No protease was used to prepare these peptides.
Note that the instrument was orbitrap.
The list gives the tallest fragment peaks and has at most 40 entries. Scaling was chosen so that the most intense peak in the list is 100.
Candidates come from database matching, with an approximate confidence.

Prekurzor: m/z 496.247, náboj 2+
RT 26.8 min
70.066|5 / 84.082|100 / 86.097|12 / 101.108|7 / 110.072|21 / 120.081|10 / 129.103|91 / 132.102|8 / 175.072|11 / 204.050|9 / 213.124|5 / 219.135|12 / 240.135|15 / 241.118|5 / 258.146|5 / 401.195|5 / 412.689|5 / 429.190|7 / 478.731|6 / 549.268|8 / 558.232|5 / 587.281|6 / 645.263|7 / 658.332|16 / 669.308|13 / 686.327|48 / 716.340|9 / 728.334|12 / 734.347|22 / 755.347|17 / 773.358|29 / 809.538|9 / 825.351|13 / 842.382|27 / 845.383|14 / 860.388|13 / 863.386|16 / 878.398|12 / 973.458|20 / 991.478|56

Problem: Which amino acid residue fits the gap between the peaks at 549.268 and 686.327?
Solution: Measured gap 137.059 versus residue mass 137.059: a match to histidine (H).

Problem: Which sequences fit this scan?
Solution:
  KEFSGHSSL: very strong, 99%

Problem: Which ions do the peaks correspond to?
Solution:
imm K-NH3 84.08
imm L/I 86.10
a1 101.11
imm H 110.07
imm F 120.08
y1 132.10
int. SS 175.07
y2 219.14
b2-H2O 240.14
b2-NH3 241.12
b2 258.15
int. FSGH 429.19
b5 549.27
y6 587.28
a6 658.33
b6-NH3 669.31
b6 686.33
y7-H2O 716.34
y7 734.35
b7-H2O 755.35
b7 773.36
b8-H2O 842.38
y8-H2O 845.38
b8 860.39
y8 863.39

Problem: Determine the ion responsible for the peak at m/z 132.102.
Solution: The peak at m/z 132.102 is the ion y1, which here means the last residue (L), charge 1+.